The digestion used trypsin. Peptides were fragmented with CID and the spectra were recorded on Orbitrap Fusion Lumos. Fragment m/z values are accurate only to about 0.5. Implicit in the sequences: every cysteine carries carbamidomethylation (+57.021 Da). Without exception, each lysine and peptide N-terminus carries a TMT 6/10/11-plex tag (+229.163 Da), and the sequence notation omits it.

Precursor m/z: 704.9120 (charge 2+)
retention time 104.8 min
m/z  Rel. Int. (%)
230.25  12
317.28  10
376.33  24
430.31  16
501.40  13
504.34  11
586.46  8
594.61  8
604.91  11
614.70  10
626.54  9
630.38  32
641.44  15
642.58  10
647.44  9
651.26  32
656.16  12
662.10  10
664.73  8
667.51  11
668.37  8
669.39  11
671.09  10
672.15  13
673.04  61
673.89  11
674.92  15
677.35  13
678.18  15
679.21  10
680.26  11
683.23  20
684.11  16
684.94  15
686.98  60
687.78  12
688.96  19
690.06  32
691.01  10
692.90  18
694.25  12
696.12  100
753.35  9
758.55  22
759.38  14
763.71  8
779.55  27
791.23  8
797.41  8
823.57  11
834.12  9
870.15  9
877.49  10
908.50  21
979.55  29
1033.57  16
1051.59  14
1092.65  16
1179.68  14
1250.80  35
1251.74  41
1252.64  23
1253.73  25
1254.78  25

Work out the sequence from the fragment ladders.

At charge 2+, a precursor m/z of 704.9120 gives a neutral mass of 1407.809 Da.

The y ladder begins at 19.018 (water plus a proton) and is read from the C-terminus:
y1 376.33: +357.31 = K(+229.16)
y2 504.34: +128.01 = Q
y3 651.26: +146.92 = F
y4 779.55: +128.29 = Q
y5 908.50: +128.95 = E
y6 979.55: +71.05 = A
y7 1092.65: +113.10 = L/I
Whole peptide (MH+) minus the last y ion: 316.17 = S with the terminal +229.16

b series | from N-terminus | start H+ (1.007):
b1 317.28: +316.27 = S with the terminal +229.16
b2 430.31: +113.03 = L/I
b3 501.40: +71.09 = A
b4 630.38: +128.98 = E
b5 758.55: +128.17 = Q
b7 1033.57: +275.02 = a mass that would fit C(+57.02) + D, or F + Q, or M(+15.99) + Q
Gap from the last b ion to MH+ - H2O: 357.24 = K(+229.16)

The peptide SLAEQFQK is the match, with a theoretical mass of 1407.813 Da. The steps do not tell L from I, so the letters chosen there are not shown by the ladders.

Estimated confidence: 99%
Peak labels:
mz,ion
317.28,b1
376.33,y1
430.31,b2
501.40,b3
504.34,y2
630.38,b4
651.26,y3
696.12,precursor-18^2
758.55,b5
759.38,b5 M+1
779.55,y4
877.49,a6
908.50,y5
979.55,y6
1033.57,b7
1092.65,y7